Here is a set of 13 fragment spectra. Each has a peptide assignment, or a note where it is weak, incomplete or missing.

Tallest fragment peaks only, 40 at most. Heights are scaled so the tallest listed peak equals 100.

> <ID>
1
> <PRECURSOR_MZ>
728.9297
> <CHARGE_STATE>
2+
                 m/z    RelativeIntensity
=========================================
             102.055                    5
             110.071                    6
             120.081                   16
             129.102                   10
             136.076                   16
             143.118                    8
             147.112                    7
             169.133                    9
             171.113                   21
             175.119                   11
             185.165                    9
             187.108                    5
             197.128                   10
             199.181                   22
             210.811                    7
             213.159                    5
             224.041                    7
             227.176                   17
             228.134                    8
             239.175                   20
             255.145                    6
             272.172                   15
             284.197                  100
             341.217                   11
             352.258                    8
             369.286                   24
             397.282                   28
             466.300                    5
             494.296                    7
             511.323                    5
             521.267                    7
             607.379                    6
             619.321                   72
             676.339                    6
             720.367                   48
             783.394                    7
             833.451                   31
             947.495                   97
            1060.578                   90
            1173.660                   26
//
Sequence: IGIILNLTPSYPR, probability 0.99
Modifications: none; Error: -0.1 ppm; Share of listed intensity explained: 80%; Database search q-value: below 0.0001; Precursor neutral mass: 1455.845 Da
Ion assignments: y1 175.12 | y2 272.17 | y5 619.32 | y6 720.37 | y7 833.45 | y8 947.50 | y9 1060.58 | y10 1173.66 | b2 171.11 | b3 284.20 | b4 397.28 | y2-17 255.15 | b6-17 607.38 | a2 143.12 | a4 369.29 | int II-28 199.18 | int II 227.18 | int LN 228.13 | int ILN 341.22 | Imm-Y 136.08

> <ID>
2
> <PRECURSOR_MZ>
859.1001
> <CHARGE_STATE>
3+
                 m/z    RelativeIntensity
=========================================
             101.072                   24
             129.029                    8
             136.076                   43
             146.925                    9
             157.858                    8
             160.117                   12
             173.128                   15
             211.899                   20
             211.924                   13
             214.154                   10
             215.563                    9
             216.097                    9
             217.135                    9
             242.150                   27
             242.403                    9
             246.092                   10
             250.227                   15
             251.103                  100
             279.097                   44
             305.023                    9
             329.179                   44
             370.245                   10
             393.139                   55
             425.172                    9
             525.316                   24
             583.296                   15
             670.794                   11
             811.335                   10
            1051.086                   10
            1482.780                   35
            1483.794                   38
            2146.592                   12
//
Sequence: DYNMQSIQLPFTEEQLIHQLK, probability 0.60
Precursor neutral mass: 2574.278 Da
Ion assignments: y4 525.32 | y12 1482.78 | b2 279.10 | b3 393.14 | y3-18 370.25 | a2 251.10 | int IQ-28 214.15 | int QS 216.10 | int IQ 242.15 | int NM 246.09 | int QSI 329.18 | Imm-Q 101.07 | Imm-Y 136.08 | y12 isotope 1483.79

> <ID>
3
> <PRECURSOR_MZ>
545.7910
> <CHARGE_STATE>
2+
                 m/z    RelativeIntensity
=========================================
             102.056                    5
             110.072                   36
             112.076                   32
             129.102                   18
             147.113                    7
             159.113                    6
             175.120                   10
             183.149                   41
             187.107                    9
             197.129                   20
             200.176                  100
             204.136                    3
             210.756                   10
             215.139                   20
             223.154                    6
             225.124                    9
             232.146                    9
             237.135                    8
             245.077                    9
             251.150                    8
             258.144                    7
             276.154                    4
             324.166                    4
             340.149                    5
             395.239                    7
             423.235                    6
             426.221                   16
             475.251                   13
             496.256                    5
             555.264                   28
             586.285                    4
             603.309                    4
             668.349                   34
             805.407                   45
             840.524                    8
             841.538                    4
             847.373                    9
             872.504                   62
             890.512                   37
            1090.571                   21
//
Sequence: VSVHLEGHGR, probability 0.99
Modifications: none; Error: -0.5 ppm; Share of listed intensity explained: 34%; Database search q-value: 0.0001; Precursor neutral mass: 1089.567 Da
Ion assignments: y1 175.12 | y4 426.22 | y5 555.26 | y6 668.35 | y7 805.41 | y9^2 496.26 | b2 187.11 | b4 423.24 | a2 159.11 | a4 395.24 | precursor 1090.57 | int SVH 324.17 | Imm-E 102.06 | Imm-H 110.07

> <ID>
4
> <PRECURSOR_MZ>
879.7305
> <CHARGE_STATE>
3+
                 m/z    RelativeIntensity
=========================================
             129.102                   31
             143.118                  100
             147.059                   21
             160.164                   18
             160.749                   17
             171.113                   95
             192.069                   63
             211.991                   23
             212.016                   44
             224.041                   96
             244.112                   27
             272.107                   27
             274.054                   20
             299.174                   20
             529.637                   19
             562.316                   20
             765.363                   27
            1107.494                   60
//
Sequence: GLLDSEDC[+71.0371]KLPC[+71.0371]NPC[+71.0371]ATTNAC[+71.0371]GK, probability 0.60
Precursor neutral mass: 2636.170 Da
Ion assignments: y7 765.36 | y10 1107.49 | b2 171.11 | y1-18 129.10 | a2 143.12

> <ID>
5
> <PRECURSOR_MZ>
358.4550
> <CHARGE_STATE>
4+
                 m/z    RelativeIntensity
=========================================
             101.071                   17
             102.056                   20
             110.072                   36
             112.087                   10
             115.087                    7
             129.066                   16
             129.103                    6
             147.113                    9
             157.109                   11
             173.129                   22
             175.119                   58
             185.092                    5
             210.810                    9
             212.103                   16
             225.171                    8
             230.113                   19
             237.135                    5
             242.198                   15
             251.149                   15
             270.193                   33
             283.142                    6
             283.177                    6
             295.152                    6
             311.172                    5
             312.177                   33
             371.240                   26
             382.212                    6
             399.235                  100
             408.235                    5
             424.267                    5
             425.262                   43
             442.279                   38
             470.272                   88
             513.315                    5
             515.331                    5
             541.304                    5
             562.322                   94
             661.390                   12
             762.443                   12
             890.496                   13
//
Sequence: RLEAAGATVHLHR, probability 0.99
Modifications: none; Error: +0.5 ppm; Share of listed intensity explained: 89%; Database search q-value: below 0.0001; Precursor neutral mass: 1429.791 Da
Ion assignments: y1 175.12 | y2 312.18 | y3 425.26 | y4 562.32 | y5 661.39 | y6 762.44 | y8 890.50 | b2 270.19 | b3 399.24 | b4 470.27 | b5 541.30 | y1-18 157.11 | y2-17 295.15 | y3-17 408.24 | b3-17 382.21 | a2 242.20 | a3 371.24 | a4 442.28 | a5 513.32 | int AG-28 101.07 | int AG 129.07 | int GAT-18 212.10 | int GAT 230.11 | int VH 237.14 | int HL 251.15 | Imm-E 102.06 | Imm-H 110.07 | Imm-R-17 112.09

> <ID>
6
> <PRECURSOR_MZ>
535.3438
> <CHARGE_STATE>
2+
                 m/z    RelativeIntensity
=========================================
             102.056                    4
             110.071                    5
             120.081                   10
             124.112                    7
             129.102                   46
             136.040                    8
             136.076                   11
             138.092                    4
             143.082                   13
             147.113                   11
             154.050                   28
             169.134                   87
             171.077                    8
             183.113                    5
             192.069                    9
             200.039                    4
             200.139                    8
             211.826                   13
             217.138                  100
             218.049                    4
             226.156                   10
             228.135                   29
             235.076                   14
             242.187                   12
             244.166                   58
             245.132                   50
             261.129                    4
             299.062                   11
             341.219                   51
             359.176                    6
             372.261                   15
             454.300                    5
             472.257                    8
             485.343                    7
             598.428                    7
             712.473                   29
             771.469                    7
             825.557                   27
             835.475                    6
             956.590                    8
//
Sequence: LMINLLKPK, probability 0.99
Modifications: none; Error: +0.1 ppm; Share of listed intensity explained: 65%; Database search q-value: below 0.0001; Precursor neutral mass: 1068.673 Da
Ion assignments: y1 147.11 | y2 244.17 | y3 372.26 | y4 485.34 | y5 598.43 | y6 712.47 | y7 825.56 | y8 956.59 | b2 245.13 | b4 472.26 | y1-18 129.10 | y2-18 226.16 | a2 217.14 | int IN-28 200.14 | int IN 228.14 | int LK 242.19 | int INL 341.22 | int MIN 359.18 | int INLL 454.30

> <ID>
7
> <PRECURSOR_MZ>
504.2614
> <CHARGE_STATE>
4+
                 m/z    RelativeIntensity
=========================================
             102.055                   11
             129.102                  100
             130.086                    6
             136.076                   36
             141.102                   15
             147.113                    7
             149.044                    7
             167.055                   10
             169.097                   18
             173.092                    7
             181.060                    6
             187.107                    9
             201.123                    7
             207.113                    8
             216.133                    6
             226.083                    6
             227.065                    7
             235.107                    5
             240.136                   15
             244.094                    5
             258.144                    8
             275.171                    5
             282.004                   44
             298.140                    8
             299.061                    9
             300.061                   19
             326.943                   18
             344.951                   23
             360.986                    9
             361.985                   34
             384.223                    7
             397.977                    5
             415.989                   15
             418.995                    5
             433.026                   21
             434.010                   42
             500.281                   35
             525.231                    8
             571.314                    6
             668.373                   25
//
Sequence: QDVEAYEKPASKPAPQQK, probability 0.90
Modifications: none; Error: -0.1 ppm; Share of listed intensity explained: 43%; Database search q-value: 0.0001; Precursor neutral mass: 2013.016 Da
Ion assignments: y1 147.11 | y2 275.17 | y4 500.28 | y5 571.31 | y6 668.37 | b2 244.09 | y1-18 129.10 | y1-17 130.09 | y2-17 258.14 | b2-18 226.08 | b2-17 227.07 | b5-18 525.23 | int KPAS 384.22 | Imm-E 102.06 | Imm-Y 136.08

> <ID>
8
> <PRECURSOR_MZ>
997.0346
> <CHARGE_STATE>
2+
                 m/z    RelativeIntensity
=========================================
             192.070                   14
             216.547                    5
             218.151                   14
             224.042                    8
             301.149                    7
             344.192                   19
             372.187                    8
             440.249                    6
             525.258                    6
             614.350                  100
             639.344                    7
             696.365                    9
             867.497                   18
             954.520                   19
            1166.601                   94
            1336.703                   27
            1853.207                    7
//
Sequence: AGSGVATLGLPDSPGVPEGIAK, probability 0.90
Modifications: none; Error: +0.9 ppm; Share of listed intensity explained: 88%; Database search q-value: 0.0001; Precursor neutral mass: 1992.055 Da
Ion assignments: y2 218.15 | y6 614.35 | y9 867.50 | y10 954.52 | y12 1166.60 | y14 1336.70 | b5 372.19 | b8-18 639.34 | b9-18 696.37 | a5 344.19 | int GSGV 301.15

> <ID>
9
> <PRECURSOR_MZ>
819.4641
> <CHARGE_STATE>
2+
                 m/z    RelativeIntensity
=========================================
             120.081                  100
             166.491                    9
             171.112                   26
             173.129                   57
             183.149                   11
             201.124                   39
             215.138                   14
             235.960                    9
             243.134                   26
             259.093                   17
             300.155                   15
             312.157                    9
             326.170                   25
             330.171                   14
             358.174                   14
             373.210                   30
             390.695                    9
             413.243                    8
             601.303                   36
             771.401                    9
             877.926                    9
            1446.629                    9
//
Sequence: AVELLELVGIPMPEK, probability 0.90
Modifications: none; Error: +1.6 ppm; Share of listed intensity explained: 25%; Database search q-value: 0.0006; Precursor neutral mass: 1636.914 Da
Ion assignments: y3 373.21 | y5 601.30 | y7 771.40 | b2 171.11 | b3 300.16 | b4 413.24

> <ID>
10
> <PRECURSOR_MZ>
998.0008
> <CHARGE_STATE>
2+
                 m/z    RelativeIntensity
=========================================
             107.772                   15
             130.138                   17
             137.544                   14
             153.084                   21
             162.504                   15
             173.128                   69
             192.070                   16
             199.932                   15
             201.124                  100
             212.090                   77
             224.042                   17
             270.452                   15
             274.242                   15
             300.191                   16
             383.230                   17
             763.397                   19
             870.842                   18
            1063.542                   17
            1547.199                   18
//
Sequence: SIVTEATETSNVEWSTLK, probability 0.60
Precursor neutral mass: 1993.987 Da
Ion assignments: y6 763.40 | y9 1063.54 | b2 201.12 | b3 300.19 | b4-18 383.23 | a2 173.13

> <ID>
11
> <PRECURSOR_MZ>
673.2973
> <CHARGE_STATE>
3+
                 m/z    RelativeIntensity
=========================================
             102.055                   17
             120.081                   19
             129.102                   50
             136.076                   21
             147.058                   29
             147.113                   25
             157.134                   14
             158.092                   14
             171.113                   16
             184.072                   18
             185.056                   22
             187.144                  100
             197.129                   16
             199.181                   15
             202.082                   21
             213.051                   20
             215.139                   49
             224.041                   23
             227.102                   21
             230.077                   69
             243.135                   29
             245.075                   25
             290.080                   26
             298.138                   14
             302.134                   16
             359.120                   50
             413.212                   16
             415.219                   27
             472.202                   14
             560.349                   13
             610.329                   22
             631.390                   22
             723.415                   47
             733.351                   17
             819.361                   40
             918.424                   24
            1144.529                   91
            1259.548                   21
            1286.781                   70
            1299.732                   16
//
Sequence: NDELLC[+71.0371]DPEVYQDHEK, probability 0.90
Precursor neutral mass: 2016.870 Da
Ion assignments: y1 147.11 | y3 413.21 | y6 819.36 | y7 918.42 | y9 1144.53 | y10 1259.55 | b2 230.08 | b3 359.12 | b4 472.20 | y1-18 129.10 | b2-17 213.05 | a2 202.08 | Imm-E 102.06 | Imm-Y 136.08

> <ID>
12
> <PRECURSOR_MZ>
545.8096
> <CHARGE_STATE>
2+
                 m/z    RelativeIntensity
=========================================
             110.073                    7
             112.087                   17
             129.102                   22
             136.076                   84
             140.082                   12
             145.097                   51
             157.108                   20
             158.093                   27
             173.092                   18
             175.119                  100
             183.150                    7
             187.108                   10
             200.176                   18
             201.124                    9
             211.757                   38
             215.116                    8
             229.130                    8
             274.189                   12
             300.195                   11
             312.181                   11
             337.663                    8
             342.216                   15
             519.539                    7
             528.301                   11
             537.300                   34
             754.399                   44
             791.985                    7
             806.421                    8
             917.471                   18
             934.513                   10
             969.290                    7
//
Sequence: RKNEFLAGR, probability 0.90
Modifications: none; Error: +0.3 ppm; Share of listed intensity explained: 37%; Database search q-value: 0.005; Precursor neutral mass: 1089.605 Da
Ion assignments: y1 175.12 | y7 806.42 | y8 934.51 | y1-18 157.11 | y1-17 158.09 | y2-17 215.12 | y8-17 917.47 | precursor-17^2 537.30 | Imm-R-17 112.09

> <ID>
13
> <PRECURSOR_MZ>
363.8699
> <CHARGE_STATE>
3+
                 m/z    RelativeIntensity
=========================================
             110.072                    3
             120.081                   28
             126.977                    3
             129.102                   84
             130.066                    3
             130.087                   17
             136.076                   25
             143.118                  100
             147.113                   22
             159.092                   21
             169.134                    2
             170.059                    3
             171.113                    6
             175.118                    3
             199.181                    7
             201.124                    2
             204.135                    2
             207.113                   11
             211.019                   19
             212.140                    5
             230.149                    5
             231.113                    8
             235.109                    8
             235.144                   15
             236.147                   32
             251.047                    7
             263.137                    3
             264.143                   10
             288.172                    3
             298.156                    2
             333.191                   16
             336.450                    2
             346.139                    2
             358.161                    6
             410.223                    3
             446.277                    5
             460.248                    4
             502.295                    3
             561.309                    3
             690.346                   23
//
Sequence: GLTKEDLWK, probability 0.99
Modifications: none; Error: +1.2 ppm; Share of listed intensity explained: 60%; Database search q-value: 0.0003; Precursor neutral mass: 1088.588 Da
Ion assignments: y1 147.11 | y2 333.19 | y3 446.28 | y4 561.31 | y5 690.35 | y7^2 460.25 | b2 171.11 | y1-18 129.10 | y1-17 130.09 | a2 143.12 | int TK-18 212.14 | int TK 230.15 | int EDL 358.16 | Imm-W 159.09

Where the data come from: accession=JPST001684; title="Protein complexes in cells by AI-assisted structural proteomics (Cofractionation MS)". The sample was obtained from Bacillus subtilis subsp. subtilis str. 168. The protease used was trypsin. The mass spectrometer used for acquisition was Q Exactive.